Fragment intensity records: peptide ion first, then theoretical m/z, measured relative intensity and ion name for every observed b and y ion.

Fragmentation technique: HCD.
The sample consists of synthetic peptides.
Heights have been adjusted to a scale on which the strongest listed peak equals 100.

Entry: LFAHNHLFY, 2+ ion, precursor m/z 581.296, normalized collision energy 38
182.0812/43.0 <y1>,261.1598/40.0 <b2>,329.1496/47.0 <y2>,332.1969/3.0 <b3>,360.6824/65.0 <b6++>,415.7008/3.0 <y6++>,417.2245/12.0 <b7++>,451.2194/2.0 <y7++>
469.2558/18.0 <b4>,524.7536/1.0 <y8++>,579.2925/29.0 <y4>,583.2987/41.0 <b5>,720.3576/100.0 <b6>,830.3944/4.0 <y6>,833.4417/9.0 <b7>,901.4315/5.0 <y7>
1048.4999/2.0 <y8>

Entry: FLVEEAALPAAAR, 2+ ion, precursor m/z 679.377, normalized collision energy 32
175.1190/8.0 <y1>,246.1561/3.0 <y2>,261.1598/100.0 <b2>,317.1932/3.0 <y3>,360.2282/13.0 <b3>,388.2303/2.0 <y4>,485.2831/98.0 <y5>,489.2708/6.0 <b4>
598.3671/38.0 <y6>,618.3134/2.0 <b5>,669.4042/62.0 <y7>,689.3505/3.0 <b6>,740.4413/66.0 <y8>,760.3876/4.0 <b7>,869.4839/61.0 <y9>,998.5266/80.0 <y10>
1097.5950/45.0 <y11>,1210.6790/2.0 <y12>

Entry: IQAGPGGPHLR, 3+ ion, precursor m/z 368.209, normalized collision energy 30
175.1190/30.0 <y1>,213.1346/2.0 <y3++>,242.1499/11.0 <b2>,261.6610/8.0 <y4++>,288.2030/18.0 <y2>,290.1717/10.0 <y5++>,318.6824/15.0 <y6++>,367.2088/100.0 <y7++>
395.7196/45.0 <y8++>,425.2619/11.0 <y3>,431.2381/8.0 <y9++>,522.3147/30.0 <y4>,579.3362/29.0 <y5>,636.3576/71.0 <y6>,733.4104/16.0 <y7>,790.4318/20.0 <y8>
861.4689/4.0 <y9>

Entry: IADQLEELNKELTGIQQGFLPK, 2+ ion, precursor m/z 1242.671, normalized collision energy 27
244.1656/100.0 <y2>,357.2496/33.3 <y3>,561.3395/33.3 <y5>,799.3832/33.3 <b7>,817.4567/33.3 <y7>,912.4673/33.3 <b8>,987.5622/33.3 <y9>,1088.6099/33.3 <y10>
1093.0968/33.3 <y19++>,1201.6940/33.3 <y11>,1283.6478/16.7 <b11>,1330.7366/33.3 <y12>,1396.7318/16.7 <b12>,1572.8744/33.3 <y14>,1667.8850/16.7 <b15>